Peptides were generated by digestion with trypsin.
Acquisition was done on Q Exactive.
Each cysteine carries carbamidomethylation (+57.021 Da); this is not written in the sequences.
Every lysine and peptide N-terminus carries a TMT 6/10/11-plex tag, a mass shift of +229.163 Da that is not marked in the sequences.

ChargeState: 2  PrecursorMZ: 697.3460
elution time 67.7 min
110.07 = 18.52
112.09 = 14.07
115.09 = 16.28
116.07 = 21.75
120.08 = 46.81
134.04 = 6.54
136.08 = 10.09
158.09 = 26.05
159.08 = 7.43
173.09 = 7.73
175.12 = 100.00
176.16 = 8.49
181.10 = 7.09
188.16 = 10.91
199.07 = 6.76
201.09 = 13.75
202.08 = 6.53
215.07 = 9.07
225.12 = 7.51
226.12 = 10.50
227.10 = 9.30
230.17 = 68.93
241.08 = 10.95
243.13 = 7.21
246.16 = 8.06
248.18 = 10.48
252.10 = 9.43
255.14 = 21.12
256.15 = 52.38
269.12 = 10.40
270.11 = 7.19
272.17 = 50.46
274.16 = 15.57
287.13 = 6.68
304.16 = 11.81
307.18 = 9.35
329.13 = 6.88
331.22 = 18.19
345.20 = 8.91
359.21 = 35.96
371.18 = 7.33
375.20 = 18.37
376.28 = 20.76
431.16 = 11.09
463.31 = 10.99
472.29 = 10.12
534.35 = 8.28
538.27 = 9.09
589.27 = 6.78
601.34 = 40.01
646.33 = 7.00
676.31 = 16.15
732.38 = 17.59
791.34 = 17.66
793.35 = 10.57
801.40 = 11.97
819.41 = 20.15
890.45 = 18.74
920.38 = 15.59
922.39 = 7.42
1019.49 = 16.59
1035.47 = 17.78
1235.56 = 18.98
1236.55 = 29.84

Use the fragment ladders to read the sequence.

The precursor, m/z 697.3460 with charge state 2+, has neutral mass 1392.677 Da.

y-ion ladder, read starting at the C-terminus, from H2O plus a proton (19.018):
y1 175.12: +156.10 = R
y2 304.16: +129.04 = E
y3 375.20: +71.04 = A
y ion 793.35: +418.15 = a gap of unknown composition
y ion 922.39: +129.04 = E
y ion 1035.47: +113.08 = L/I
The gap from the last y ion to the whole peptide (MH+) is 358.21, which corresponds to a gap consistent with E, after taking off the terminal +229.16

b series, read from the N-terminus, beginning at a proton (1.007):
b1 359.21: +358.20 = a gap consistent with E, after taking off the terminal +229.16
b2 472.29: +113.08 = L/I
b3 601.34: +129.05 = E
b4 732.38: +131.04 = M
b5 819.41: +87.03 = S
b6 890.45: +71.04 = A
b7 1019.49: +129.04 = E
MH+ - H2O - last b ion: 356.18 = a gap of unknown composition

Partial sequence: <358.20>LEMSAEAER. Read L as L or I.

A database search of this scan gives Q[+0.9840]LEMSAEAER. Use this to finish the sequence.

- [+229.1629]-Q[+0.9840]: calculated 358.206, observed 358.20
Whole peptide: calculated 1392.676 Da, measured 1392.677.

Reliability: 99%
Matched peaks:
ion	m/z
R-NH3 immonium	112.09
y1-NH3	158.09
y1	175.12
cleaved tag	230.17
y2-NH3	287.13
y2	304.16
a1	331.22
b1	359.21
y3	375.20
b2	472.29
b3	601.34
b4	732.38
y7	793.35
b5-H2O	801.40
b5	819.41
b6	890.45
y8	922.39
b7	1019.49
y9	1035.47